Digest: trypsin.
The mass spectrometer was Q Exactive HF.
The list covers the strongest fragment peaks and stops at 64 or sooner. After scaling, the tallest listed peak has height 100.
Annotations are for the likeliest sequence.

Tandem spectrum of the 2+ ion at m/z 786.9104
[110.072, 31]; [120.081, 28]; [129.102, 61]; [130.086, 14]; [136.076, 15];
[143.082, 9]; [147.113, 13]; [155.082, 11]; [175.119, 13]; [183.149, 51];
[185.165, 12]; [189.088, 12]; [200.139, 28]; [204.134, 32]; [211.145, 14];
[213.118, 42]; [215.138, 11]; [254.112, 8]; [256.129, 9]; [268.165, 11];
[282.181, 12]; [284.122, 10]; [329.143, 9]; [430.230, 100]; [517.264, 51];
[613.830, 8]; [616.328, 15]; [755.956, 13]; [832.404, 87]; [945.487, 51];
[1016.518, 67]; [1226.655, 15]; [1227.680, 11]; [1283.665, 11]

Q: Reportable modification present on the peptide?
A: No, none to report.

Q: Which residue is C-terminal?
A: Lysine, i.e. K.

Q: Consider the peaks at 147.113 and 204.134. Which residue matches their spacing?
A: The separation is 57.021, consistent with glycine (G) at residue mass 57.021.

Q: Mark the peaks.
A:
147.113,y1
204.134,y2
430.230,y4
517.264,y5
616.328,y6
832.404,y8
945.487,y9
1016.518,y10
1226.655,y12
613.830,y12²⁺
1283.665,y13
189.088,b2
129.102,y1-H2O
130.086,y1-NH3
329.143,b4-H2O
155.082,internal GP
183.149,internal PI-CO
211.145,internal PI
256.129,internal TGP
268.165,internal GPI
282.181,internal PIA
284.122,internal PEG

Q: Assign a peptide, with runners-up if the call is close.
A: TSTGPIAISEVSPEGK (firm, 99%)

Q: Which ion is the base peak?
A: The peak at m/z 430.230 comes from y4, that is, the last 4 residues (PEGK), charge 1+.

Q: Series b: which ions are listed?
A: b2.

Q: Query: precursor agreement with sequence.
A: The calculated m/z equals 786.9094; accordingly, the error equals +1.3 ppm.